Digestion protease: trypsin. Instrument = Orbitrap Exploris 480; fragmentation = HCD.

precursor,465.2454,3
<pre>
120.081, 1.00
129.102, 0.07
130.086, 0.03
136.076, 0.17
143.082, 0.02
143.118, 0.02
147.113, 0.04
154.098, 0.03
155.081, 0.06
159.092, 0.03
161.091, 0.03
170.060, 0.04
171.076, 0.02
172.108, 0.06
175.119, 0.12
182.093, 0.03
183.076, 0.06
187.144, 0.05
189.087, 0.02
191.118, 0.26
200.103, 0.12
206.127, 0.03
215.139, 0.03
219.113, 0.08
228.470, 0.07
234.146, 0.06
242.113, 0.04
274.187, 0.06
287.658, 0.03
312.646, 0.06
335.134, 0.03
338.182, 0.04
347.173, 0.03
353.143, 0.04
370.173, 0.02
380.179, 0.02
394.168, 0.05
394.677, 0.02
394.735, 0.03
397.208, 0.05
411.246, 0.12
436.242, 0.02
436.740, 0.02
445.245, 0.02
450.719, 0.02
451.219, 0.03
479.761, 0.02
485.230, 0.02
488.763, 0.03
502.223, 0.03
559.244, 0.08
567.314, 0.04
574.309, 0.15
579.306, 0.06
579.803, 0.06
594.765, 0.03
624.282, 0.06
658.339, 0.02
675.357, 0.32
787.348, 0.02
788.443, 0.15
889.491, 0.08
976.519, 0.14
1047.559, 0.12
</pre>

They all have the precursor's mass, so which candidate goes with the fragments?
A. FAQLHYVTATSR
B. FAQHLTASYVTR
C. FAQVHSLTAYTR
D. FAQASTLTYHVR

Choice D (FAQASTLTYHVR). The counts of b and y ions that match are 4 for A, 4 for B, 4 for C and 16 for D.

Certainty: 99%
Ions assigned: 175.119 = y1 | 274.187 = y2 | 411.246 = y3 | 206.127 = y3^2+ | 574.309 = y4 | 287.658 = y4^2+ | 675.357 = y5 | 338.182 = y5^2+ | 788.443 = y6 | 889.491 = y7 | 445.245 = y7^2+ | 976.519 = y8 | 488.763 = y8^2+ | 1047.559 = y9 | 219.113 = b2 | 347.173 = b3 | 436.242 = y7-H2O^2+ | 436.740 = y7-NH3^2+ | 479.761 = y8-H2O^2+ | 579.306 = y10-H2O^2+ | 579.803 = y10-NH3^2+ | 191.118 = a2 | 161.091 = int ST-CO | 171.076 = int ST-H2O | 172.108 = int AQ-CO | 187.144 = int TL-CO | 189.087 = int ST | 200.103 = int AQ | 215.139 = int TL | 120.081 = imm. F | 136.076 = imm. Y